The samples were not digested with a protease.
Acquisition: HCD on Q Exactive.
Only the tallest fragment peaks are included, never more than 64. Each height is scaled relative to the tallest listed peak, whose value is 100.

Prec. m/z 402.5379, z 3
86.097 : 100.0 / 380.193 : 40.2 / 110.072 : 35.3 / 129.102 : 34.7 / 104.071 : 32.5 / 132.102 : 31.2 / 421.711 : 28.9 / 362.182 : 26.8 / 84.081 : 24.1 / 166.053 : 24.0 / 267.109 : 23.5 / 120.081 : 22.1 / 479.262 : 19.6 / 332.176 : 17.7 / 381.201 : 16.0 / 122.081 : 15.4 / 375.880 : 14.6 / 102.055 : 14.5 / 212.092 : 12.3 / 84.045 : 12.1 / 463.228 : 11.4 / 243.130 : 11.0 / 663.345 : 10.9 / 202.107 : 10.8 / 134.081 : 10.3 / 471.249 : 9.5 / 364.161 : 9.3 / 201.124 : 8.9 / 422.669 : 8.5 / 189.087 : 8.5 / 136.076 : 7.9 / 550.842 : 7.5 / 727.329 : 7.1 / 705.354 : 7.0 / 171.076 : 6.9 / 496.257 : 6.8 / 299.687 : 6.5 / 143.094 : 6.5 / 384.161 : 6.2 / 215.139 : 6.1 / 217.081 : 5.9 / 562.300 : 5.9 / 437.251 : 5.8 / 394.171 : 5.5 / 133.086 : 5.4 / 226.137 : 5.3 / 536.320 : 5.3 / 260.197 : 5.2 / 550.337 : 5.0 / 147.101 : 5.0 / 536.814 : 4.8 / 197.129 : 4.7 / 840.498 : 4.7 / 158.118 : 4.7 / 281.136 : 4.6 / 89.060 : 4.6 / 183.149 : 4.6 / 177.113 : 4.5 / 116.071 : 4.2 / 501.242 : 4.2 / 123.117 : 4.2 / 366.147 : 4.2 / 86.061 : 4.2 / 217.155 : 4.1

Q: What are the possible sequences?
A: HELVPEHVVM[Oxidation] - 0.99

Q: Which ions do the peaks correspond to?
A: 86.097 (imm L/I) | 380.193 (b3) | 110.072 (imm H) | 421.711 (b7^2+) | 362.182 (b3-H2O) | 166.053 (y1) | 267.109 (b2) | 479.262 (b4) | 102.055 (imm E) | 84.045 (imm E-H2O) | 463.228 (VPEH internal) | 663.345 (y6-CH4SO) | 471.249 (b8^2+) | 364.161 (PEH internal) | 201.124 (y2-CH4SO) | 705.354 (b6) | 562.300 (PEHVV internal) | 437.251 (y4-CH4SO)

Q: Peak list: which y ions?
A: y1.

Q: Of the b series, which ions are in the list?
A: b2, b3, b4, b6, b7 and b8.